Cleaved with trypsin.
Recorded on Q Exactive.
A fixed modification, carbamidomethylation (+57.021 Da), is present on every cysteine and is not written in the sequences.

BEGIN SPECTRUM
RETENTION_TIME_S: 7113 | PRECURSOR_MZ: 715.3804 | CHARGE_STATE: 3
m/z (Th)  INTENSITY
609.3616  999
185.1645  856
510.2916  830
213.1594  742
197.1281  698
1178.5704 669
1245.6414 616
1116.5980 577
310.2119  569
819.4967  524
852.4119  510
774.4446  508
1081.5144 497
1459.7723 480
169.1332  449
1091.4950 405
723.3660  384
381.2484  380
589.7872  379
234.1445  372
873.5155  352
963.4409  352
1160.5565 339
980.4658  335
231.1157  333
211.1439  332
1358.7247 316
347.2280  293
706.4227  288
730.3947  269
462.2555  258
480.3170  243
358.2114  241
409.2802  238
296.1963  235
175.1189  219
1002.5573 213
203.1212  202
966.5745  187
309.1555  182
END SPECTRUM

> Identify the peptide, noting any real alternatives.
VPVLAEPLFPTQENFDLSK (secure)

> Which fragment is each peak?
169.1332 [a2]; 185.1645 [VL-CO internal]; 197.1281 [b2]; 211.1439 [PL internal]; 213.1594 [VL internal]; 234.1445 [y2]; 296.1963 [b3]; 310.2119 [PVL internal]; 347.2280 [y3]; 358.2114 [PLF internal]; 381.2484 [PVLA internal]; 409.2802 [b4]; 462.2555 [y4]; 480.3170 [b5]; 510.2916 [PVLAE internal]; 589.7872 [y10++]; 609.3616 [b6]; 723.3660 [y6]; 819.4967 [b8]; 852.4119 [y7]; 963.4409 [y8-NH3]; 980.4658 [y8]; 1081.5144 [y9]; 1160.5565 [y10-H2O]; 1178.5704 [y10]

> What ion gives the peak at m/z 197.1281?
The signal at m/z 197.1281 corresponds to b2, namely the first 2 residues (VP), charge 1+.

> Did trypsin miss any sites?
No site was missed.

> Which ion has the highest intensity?
Identity of m/z 609.3616: b6 - the first 6 residues (VPVLAE), charge 1+.